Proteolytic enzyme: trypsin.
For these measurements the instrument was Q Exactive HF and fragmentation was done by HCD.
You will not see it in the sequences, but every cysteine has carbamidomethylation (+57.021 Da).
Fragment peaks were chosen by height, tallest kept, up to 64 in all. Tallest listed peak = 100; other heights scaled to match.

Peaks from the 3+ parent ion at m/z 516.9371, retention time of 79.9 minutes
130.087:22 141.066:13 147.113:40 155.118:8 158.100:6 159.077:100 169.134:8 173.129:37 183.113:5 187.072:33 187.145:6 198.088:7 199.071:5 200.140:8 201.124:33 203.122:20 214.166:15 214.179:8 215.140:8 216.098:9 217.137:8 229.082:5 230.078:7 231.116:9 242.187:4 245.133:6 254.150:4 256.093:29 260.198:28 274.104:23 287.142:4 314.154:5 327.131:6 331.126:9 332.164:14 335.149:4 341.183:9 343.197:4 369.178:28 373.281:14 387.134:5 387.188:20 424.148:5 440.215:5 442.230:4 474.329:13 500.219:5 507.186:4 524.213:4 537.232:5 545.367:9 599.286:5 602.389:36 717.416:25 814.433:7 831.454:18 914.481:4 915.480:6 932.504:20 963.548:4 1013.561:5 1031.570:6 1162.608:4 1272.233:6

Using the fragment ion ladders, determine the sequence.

Converting the precursor at m/z 516.9371 (3+) to neutral mass gives 1547.789 Da.

y ladder, starting at 19.018 for water plus a proton, read from the C-terminus:
y1 147.113: +128.095 = K
y2 260.198: +113.085 = L/I
y3 373.281: +113.083 = L/I
y4 474.329: +101.048 = T
y5 545.367: +71.038 = A
y6 602.389: +57.022 = G
y7 717.416: +115.027 = D
y8 831.454: +114.038 = N
y9 932.504: +101.050 = T
y10 1031.570: +99.066 = V
y11 1162.608: +131.038 = M
The last y ion falls 386.19 short of MH+, which corresponds to a gap of unknown composition

In the b series, reading runs from the N-terminus and begins at a proton (1.007):
b 187.072: +186.065 = a gap, perhaps W, or A + D, or E + G
b 274.104: +87.032 = S
b 387.188: +113.084 = L/I

Together the steps give [gap 186.065]SLMVTNDGATLLK, with each open stretch written as its mass. Leu and Ile weigh the same, so both are written L.

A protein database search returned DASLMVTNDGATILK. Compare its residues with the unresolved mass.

186.065 = DA (calculated 186.064)
Its calculated mass is 1547.787 Da, and the precursor gives 1547.789.

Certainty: 99%
Explained peaks: 130.087 (y1-NH3), 147.113 (y1), 159.077 (a2), 173.129 (int. SL-CO), 183.113 (int. SL-H2O), 187.072 (b2), 187.145 (y3^2), 198.088 (int. TN-H2O), 201.124 (int. SL), 203.122 (int. MV-CO), 215.140 (int. TI), 216.098 (int. TN), 217.137 (int. LM-CO), 230.078 (int. ND), 231.116 (int. MV), 242.187 (y2-H2O), 245.133 (int. LM), 256.093 (b3-H2O), 260.198 (y2), 274.104 (b3), 314.154 (int. SLM-H2O), 331.126 (int. TND), 332.164 (int. SLM), 343.197 (int. GATI), 369.178 (b4-H2O), 373.281 (y3), 387.188 (b4), 474.329 (y4), 500.219 (b5-H2O), 545.367 (y5), 599.286 (b6-H2O), 602.389 (y6), 717.416 (y7), 814.433 (y8-NH3), 831.454 (y8), 915.480 (y9-NH3), 932.504 (y9), 1013.561 (y10-H2O), 1031.570 (y10), 1162.608 (y11)